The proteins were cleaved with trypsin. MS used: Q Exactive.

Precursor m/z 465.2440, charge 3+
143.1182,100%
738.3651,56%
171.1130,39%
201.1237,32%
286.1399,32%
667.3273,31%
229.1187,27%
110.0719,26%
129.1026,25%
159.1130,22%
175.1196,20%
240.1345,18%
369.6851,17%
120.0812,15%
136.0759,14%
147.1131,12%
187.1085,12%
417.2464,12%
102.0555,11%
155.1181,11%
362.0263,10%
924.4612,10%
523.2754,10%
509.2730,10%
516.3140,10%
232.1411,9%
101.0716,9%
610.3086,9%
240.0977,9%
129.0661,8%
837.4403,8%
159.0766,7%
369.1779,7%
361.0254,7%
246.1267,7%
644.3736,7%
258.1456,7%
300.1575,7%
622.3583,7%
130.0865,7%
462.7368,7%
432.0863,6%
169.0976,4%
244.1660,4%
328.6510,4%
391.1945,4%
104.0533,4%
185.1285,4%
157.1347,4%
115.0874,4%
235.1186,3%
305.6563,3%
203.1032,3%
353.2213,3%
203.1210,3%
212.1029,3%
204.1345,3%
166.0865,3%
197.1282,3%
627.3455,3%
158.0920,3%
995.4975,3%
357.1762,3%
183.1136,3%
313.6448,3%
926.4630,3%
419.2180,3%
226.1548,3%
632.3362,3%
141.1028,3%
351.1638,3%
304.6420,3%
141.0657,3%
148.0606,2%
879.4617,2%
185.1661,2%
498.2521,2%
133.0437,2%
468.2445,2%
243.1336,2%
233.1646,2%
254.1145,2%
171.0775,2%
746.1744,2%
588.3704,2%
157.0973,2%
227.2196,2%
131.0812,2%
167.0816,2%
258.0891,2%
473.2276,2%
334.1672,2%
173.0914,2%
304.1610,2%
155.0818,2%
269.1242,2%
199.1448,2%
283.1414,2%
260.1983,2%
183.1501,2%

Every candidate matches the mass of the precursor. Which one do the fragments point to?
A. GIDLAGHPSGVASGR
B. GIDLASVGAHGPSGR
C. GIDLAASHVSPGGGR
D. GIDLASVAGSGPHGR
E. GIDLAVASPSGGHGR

Answer: D, GIDLASVAGSGPHGR. Series b and y, matched ions: 9 for A, 14 for B, 9 for C, 17 for D and 11 for E.

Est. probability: 99%
Identified fragments: 143.1182 = a2, 738.3651 = y8, 171.1130 = b2, 201.1237 = internal ID-28, 286.1399 = b3, 667.3273 = y7, 229.1187 = internal ID, 110.0719 = H immonium, 159.1130 = internal SV-28, 175.1196 = y1, 369.6851 = y8^2, 187.1085 = internal SV, 924.4612 = y10, 523.2754 = y5, 232.1411 = y2, 101.0716 = internal AG-28, 610.3086 = y6, 129.0661 = internal AG, 837.4403 = y9, 159.0766 = internal AS, 258.1456 = a3, 300.1575 = internal DLA, 462.7368 = y10^2, 169.0976 = internal SV-18, 185.1285 = internal LA, 157.1347 = internal LA-28, 235.1186 = internal PH, 305.6563 = y6^2, 158.0920 = y1-17, 995.4975 = y11, 419.2180 = y9^2, 141.0657 = internal AS-18, 498.2521 = y11^2, 131.0812 = internal AS-28, 334.1672 = y7^2, 155.0818 = internal GP